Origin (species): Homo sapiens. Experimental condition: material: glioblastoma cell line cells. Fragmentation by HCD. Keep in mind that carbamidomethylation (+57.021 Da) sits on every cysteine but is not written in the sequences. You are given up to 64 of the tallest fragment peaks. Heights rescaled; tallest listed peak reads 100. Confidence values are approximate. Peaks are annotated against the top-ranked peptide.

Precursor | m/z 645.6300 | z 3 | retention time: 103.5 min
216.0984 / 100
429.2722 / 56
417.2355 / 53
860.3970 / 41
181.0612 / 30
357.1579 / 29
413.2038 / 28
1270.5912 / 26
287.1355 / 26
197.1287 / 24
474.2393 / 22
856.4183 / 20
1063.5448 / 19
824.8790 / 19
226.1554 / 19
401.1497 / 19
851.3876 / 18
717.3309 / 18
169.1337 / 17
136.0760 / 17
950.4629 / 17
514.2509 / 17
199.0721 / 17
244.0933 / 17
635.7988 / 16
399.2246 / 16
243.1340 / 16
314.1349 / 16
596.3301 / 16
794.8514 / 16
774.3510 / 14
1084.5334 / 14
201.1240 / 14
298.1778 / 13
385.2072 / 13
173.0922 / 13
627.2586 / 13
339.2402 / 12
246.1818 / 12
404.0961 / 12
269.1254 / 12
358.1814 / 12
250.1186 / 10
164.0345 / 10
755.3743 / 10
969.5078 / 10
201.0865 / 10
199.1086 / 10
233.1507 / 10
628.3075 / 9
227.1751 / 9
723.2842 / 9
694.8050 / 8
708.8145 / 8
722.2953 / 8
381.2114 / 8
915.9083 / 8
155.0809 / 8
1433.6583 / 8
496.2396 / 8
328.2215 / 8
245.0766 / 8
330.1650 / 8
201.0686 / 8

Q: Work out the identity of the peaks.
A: 136.0760 Imm-Y, 199.0721 b2-NH3, 216.0984 b2, 243.1340 y2-H2O, 269.1254 b3-H2O, 287.1355 b3, 330.1650 internal DLT, 635.7988 y11^2, 708.8145 y12-NH3^2, 717.3309 y12^2, 755.3743 y6, 774.3510 y13^2, 824.8790 y14^2, 851.3876 y15-H2O^2, 856.4183 y7, 860.3970 y15^2, 915.9083 y16-NH3^2, 969.5078 y8, 1084.5334 y9, 1270.5912 y11, 1433.6583 y12

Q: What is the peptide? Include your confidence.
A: SQATNYGEDLTKNHDEL
Conf.: 99%